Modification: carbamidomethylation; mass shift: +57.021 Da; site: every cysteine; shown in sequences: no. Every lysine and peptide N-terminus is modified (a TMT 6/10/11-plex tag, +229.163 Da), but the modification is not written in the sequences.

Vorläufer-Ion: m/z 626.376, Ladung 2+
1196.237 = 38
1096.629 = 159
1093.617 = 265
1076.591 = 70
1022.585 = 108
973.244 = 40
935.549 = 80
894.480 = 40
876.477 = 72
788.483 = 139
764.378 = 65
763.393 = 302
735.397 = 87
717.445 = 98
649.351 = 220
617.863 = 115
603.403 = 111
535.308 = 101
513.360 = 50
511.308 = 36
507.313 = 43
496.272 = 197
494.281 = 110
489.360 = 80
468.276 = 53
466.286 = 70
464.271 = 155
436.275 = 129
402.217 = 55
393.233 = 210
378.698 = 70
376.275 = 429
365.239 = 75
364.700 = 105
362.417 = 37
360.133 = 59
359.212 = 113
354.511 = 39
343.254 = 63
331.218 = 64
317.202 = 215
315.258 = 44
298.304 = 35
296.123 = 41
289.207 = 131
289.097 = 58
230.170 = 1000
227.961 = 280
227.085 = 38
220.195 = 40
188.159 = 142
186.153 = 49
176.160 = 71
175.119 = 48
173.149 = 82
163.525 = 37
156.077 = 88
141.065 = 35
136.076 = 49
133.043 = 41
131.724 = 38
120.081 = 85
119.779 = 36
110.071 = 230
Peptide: SFANNIK, 99%
PTMs: only the fixed ones
Matched intensity: 50%
Protein: LD36945p (Dmel\CG16812, Q9VK18)
Protein's organism: Drosophila melanogaster
Measured neutral mass: 1250.737 Da
Annotation:
ion	m/z
F immonium	120.081
intact tag	230.170
a_1+	289.207
b_1+	317.202
y_1+	376.275
a_2+	436.275
b_2+	464.271
y_6++	468.276
y_2+	489.360
a_3+	507.313
b_3+	535.308
y_3+	603.403
precursor-NH3++	617.863
b_4+	649.351
y_4+	717.445
a_5+	735.397
b_5+	763.393
y_5+	788.483
b_6+	876.477
y_6+	935.549

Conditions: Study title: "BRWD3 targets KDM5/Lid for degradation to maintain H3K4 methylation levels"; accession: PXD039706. The sample derives from Drosophila melanogaster. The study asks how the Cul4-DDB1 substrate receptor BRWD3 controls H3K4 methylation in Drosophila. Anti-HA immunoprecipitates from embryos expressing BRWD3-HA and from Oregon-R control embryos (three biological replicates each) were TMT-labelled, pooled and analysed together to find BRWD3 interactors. Conditions of this sample: material: embryos; time: 18-24 h after egg laying; extract: anti-HA immunoprecipitation; mixed conditions: BRWD3-HA IP and Oregon-R control IP, 3 replicates each. Cleaved with trypsin. Mass spectrometer: Orbitrap Fusion. Fragmentation method: HCD.